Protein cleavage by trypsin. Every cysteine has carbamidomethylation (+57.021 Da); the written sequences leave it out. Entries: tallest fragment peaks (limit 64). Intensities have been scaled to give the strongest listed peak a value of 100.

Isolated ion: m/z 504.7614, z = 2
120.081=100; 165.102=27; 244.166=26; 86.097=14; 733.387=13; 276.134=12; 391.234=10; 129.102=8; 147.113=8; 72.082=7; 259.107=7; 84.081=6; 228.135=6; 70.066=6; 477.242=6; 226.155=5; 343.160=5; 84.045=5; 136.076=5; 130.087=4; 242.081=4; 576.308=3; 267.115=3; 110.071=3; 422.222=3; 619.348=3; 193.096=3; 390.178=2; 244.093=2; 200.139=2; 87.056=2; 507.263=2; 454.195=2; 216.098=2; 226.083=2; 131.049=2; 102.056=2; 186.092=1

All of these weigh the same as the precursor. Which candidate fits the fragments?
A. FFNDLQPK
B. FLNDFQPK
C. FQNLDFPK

Option C. Matches among the b and y ions: 2 for A, 2 for B and 7 for C.

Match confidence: 99%
Interpreted peaks: 147.113: y1 +K, 244.166: y2 +P, 391.234: y3 +F, 619.348: y5 +LD, 733.387: y6 +N, 276.134: b2 +FQ, 390.178: b3 +N, 129.102: y1-H2O, 130.087: y1-NH3, 226.155: y2-H2O, 422.222: y7-H2O(2+), 259.107: b2-NH3, 200.139: internal-NL-CO, 228.135: internal-NL, 343.160: internal-NLD, 70.066: imm P, 84.045: imm Q-NH3, 84.081: imm K-NH3, 86.097: imm L/I, 87.056: imm N, 120.081: imm F